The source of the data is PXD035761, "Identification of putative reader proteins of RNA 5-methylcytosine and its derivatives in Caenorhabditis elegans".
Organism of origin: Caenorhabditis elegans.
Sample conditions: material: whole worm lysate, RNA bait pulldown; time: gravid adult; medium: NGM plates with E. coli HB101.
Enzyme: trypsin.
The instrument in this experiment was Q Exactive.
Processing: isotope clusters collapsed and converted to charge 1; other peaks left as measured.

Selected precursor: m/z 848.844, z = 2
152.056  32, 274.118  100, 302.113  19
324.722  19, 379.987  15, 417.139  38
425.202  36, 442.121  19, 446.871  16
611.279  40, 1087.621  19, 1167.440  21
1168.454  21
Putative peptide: DWDLYDDYWYDK
Match confidence: 90%
Formula: C81H97N15O26 | Theoretical neutral mass: 1695.6729 Da | Explained intensity: 64% | Backbone bonds with an ion: 5 of 11 | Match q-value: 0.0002 | Taxon: Caenorhabditis elegans | Measured neutral mass: 1695.673 Da
Assigned peaks: 274.118 a2 | 611.279 y4 | 417.139 b3 | 425.202 y3 | 1167.440 y8 | 302.113 b2